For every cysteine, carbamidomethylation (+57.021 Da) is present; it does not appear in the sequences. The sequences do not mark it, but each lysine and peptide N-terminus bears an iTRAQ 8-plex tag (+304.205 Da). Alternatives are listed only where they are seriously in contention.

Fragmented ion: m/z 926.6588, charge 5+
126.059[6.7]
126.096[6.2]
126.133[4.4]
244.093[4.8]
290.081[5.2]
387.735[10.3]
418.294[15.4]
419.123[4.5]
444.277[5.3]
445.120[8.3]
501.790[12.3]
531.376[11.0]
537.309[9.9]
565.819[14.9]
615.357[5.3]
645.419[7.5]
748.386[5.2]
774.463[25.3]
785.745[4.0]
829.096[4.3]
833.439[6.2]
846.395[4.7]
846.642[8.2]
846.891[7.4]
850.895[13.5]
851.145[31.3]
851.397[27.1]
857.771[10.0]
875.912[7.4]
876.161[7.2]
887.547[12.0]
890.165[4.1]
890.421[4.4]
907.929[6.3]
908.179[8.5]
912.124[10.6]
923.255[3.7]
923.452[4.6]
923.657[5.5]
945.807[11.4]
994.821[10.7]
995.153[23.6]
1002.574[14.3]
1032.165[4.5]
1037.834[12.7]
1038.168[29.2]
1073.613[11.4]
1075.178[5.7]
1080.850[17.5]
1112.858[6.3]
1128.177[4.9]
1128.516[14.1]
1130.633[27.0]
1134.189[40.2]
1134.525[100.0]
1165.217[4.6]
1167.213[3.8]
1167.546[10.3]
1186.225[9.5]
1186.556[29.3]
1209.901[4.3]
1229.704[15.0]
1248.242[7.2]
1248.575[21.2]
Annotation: y11²⁺ at 833.439; y16³⁺ at 785.745; y18³⁺ +SE at 857.771; y19³⁺ +Y at 912.124; y20³⁺ +T at 945.807; y21³⁺ +M[+15.9949] at 994.821; y22³⁺ +E at 1037.834; y23³⁺ +E at 1080.850; y24³⁺ +C at 1134.189; y25³⁺ +V at 1167.213; y26³⁺ +G at 1186.225; y27³⁺ +A at 1209.901; y28³⁺ +D at 1248.242; b1 +I at 418.294; b2 +L at 531.376; b3 +N at 645.419; b4 +E at 774.463; b5 +I at 887.547; b6 +D at 1002.574; b7 +A at 1073.613; b8 +G at 1130.633; b9 +V at 1229.704; precursor-NH3⁵⁺ at 923.255; int. DAG at 244.093; int. CEE at 419.123; precursor-NH3⁵⁺+i at 923.452; precursor-NH3⁵⁺+2i at 923.657; y21³⁺+i at 995.153; y22³⁺+i at 1038.168; y24³⁺+i at 1134.525; y25³⁺+i at 1167.546; y26³⁺+i at 1186.556; y28³⁺+i at 1248.575
Suggested sequence: ILNEIDAGVCEEM[+15.9949]TYSEIEQRYPEEFALRDQEK 99%
Chemical formula: C186[13C]14H314N50[15N]2O69S2
Theoretical neutral mass: 4628.2512 Da
Error: +1.4 ppm
Explained intensity: 66%
Bond coverage: 17 of 32
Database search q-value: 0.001
From protein: 6-phosphofructo-2-kinase/fructose-2,6-bisphosphatase 2 (Pfkfb2, Q9JJH5)
Position in protein: 326-358
Observed mass: 4628.258 Da
Residues whose order the peaks leave open: S16-E17, I18-Y22, P23-K33

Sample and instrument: Origin (species): Rattus rattus. Sample details: material: INS-1E insulinoma cells; strain: INS-1E. The peptides result from digestion with trypsin. Instrument: LTQ Orbitrap Velos, HCD.